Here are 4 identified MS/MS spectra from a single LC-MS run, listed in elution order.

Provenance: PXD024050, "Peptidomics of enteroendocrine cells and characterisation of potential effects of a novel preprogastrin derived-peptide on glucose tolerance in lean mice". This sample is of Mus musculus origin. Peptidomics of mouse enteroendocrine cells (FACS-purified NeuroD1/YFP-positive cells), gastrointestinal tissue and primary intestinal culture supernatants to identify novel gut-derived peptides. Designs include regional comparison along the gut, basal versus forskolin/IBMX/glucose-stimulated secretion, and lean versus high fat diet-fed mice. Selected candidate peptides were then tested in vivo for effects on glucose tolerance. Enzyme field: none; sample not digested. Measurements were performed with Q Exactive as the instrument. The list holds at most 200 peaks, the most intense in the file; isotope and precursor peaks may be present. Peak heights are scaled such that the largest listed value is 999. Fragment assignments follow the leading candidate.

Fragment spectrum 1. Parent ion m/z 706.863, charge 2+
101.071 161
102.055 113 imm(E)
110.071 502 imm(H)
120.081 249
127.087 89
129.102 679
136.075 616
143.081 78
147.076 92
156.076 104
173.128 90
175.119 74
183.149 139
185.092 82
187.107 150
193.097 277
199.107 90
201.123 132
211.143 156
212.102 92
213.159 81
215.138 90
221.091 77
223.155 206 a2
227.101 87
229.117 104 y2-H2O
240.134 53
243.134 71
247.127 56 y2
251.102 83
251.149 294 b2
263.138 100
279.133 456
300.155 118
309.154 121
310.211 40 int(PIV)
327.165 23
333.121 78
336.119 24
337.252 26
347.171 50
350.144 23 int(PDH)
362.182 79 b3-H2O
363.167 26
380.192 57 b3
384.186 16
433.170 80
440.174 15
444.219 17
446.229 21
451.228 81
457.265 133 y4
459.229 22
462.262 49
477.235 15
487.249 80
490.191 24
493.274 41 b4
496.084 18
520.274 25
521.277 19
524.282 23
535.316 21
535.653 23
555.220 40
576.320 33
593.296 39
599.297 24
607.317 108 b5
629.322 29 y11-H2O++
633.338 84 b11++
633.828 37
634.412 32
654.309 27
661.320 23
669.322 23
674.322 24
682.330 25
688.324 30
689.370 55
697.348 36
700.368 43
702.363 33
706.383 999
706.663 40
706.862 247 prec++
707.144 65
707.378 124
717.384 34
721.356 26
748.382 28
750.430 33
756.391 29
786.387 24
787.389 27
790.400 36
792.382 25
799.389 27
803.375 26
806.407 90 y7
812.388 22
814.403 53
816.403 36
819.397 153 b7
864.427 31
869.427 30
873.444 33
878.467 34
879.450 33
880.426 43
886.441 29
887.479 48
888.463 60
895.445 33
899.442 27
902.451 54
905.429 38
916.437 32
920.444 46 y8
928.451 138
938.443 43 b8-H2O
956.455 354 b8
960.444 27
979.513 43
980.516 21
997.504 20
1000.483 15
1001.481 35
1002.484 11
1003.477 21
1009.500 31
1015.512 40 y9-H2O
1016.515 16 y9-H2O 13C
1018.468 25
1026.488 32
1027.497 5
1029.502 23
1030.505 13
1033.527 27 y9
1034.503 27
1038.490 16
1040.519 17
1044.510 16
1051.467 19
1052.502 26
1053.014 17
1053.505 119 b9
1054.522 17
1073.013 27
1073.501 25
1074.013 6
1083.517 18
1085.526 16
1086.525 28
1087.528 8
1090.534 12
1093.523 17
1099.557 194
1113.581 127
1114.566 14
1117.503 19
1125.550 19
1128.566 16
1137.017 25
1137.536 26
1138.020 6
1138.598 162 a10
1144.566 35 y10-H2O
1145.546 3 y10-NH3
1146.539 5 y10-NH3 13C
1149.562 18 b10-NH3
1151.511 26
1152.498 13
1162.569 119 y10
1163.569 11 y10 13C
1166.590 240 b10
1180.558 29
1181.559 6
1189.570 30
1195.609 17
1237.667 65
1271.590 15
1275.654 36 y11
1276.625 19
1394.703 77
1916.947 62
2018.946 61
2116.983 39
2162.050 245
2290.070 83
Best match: HLEINPDHPIVE
Probability: 0.99

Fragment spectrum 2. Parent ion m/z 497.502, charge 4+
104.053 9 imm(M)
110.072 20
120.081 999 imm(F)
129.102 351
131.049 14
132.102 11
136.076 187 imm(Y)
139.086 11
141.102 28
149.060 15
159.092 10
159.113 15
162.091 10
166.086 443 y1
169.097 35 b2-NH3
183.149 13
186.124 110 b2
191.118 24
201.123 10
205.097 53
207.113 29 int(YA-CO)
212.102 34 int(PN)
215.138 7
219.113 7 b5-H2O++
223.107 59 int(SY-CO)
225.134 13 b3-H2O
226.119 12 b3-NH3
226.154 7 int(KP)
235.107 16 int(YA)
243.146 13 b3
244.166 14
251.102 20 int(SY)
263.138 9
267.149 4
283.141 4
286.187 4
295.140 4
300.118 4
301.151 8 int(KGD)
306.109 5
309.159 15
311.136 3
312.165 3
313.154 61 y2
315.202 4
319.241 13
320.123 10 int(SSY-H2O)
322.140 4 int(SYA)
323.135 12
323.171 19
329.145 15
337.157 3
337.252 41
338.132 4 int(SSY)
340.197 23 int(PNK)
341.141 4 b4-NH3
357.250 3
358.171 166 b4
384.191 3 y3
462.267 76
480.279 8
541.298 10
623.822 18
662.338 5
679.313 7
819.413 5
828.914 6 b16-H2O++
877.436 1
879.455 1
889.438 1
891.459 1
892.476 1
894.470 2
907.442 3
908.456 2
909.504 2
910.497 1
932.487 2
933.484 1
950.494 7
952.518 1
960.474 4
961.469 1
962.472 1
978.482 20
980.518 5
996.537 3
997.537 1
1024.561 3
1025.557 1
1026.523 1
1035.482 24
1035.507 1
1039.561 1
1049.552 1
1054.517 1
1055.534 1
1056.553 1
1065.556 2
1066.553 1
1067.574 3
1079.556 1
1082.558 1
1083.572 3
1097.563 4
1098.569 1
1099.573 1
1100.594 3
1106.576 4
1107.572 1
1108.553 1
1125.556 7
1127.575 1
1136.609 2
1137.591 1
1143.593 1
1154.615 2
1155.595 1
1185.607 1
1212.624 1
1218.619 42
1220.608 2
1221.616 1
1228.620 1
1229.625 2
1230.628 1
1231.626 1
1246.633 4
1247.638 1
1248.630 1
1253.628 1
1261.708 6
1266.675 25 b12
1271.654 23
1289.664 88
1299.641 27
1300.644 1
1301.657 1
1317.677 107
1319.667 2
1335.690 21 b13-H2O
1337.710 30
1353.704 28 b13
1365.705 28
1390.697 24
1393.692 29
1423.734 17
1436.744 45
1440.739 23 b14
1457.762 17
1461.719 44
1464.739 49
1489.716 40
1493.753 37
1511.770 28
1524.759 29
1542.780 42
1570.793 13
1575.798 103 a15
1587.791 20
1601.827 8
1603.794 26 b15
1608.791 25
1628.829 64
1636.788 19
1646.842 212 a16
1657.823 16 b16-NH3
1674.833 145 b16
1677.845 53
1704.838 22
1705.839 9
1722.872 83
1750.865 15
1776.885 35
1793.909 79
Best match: GKGDPNKPRGKMSSYAFF
Probability: 0.99

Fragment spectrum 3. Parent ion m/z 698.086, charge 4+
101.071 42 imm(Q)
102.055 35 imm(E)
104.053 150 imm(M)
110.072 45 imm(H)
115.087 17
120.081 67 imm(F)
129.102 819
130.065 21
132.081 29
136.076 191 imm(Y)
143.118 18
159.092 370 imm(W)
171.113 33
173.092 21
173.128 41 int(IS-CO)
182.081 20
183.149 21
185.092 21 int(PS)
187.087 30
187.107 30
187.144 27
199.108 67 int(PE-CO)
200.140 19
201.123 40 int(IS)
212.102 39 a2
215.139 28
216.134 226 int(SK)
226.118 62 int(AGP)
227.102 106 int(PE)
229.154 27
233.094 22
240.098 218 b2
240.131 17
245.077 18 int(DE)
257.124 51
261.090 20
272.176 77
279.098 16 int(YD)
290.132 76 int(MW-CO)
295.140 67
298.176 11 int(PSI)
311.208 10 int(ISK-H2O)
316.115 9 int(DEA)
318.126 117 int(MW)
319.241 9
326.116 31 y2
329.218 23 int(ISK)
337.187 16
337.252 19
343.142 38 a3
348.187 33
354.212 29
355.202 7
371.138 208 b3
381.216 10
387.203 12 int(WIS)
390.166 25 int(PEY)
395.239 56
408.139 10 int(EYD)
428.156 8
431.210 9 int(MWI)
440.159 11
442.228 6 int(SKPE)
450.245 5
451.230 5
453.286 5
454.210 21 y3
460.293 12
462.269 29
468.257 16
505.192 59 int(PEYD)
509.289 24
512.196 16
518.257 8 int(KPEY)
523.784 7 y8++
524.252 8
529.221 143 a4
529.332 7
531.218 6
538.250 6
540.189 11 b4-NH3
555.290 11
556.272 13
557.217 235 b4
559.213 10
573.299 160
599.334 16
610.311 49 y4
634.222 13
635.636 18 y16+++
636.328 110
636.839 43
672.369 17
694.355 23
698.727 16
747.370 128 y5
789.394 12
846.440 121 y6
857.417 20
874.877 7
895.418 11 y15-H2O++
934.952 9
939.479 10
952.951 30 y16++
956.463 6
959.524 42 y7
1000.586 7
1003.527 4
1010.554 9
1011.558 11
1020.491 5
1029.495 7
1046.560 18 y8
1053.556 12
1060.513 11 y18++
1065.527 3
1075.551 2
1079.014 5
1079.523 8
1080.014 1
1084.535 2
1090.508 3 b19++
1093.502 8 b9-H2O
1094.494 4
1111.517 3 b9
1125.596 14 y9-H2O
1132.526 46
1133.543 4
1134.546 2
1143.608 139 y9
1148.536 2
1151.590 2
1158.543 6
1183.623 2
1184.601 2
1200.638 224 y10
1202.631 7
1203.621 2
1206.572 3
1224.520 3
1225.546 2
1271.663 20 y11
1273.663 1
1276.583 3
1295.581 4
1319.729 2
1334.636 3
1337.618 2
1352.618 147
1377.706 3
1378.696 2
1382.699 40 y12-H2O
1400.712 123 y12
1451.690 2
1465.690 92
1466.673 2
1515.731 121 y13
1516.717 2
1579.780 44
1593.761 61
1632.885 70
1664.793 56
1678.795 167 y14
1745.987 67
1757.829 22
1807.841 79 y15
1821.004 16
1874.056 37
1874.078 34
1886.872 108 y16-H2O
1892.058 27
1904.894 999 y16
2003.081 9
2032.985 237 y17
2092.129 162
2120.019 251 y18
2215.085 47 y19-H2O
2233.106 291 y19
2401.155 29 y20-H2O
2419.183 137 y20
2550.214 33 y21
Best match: [Gln->pyro-Glu]-QQMWISKPEYDEAGPSIVHRKC[Carbamidomethyl]F
Probability: 0.99

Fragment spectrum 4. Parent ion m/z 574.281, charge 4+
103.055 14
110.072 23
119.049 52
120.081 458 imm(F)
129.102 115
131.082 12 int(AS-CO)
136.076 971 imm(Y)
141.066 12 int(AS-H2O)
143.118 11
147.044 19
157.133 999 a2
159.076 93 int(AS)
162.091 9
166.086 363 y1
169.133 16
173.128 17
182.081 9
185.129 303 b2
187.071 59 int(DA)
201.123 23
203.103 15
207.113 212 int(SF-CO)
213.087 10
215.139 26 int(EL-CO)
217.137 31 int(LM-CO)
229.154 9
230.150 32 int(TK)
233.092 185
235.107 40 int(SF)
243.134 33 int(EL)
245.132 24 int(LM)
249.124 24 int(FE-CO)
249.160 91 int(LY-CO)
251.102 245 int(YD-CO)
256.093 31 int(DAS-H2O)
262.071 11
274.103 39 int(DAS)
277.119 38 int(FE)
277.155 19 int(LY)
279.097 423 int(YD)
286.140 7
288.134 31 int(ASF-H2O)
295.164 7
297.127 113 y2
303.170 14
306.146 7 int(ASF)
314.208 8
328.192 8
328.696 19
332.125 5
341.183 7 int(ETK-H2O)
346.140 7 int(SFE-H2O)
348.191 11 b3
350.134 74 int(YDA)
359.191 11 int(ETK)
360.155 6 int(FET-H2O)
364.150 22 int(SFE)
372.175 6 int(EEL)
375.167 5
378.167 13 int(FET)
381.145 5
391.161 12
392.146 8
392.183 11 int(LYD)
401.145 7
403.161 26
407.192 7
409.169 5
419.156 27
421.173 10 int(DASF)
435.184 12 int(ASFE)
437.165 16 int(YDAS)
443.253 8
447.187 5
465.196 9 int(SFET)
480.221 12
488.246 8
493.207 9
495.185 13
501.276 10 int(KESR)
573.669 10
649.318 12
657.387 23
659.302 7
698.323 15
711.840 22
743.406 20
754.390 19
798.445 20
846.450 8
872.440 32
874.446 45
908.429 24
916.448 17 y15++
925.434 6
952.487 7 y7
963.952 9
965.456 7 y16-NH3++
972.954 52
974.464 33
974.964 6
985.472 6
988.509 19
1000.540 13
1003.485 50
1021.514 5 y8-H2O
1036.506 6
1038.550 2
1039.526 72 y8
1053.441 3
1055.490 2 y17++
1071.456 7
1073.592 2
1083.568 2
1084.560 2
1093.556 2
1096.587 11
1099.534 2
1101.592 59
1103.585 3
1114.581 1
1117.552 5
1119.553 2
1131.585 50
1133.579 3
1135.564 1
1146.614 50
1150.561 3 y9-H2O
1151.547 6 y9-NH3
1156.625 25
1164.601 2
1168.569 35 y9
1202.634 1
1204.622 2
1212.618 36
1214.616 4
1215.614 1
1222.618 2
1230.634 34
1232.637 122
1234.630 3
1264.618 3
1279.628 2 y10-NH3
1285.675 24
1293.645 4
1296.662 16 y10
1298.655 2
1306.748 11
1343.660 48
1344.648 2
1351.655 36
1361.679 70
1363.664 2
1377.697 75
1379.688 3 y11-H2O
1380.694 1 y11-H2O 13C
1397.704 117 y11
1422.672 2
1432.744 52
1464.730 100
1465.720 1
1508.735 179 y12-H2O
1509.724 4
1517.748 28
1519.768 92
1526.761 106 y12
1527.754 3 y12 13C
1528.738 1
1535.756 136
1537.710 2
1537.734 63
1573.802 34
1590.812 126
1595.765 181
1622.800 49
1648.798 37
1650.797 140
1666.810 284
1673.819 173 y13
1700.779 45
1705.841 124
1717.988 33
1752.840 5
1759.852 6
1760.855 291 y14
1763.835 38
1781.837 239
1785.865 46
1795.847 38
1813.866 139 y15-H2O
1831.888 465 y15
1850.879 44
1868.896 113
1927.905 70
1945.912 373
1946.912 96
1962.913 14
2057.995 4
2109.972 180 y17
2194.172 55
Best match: ALYDASFETKESRKEELMF
Probability: 0.99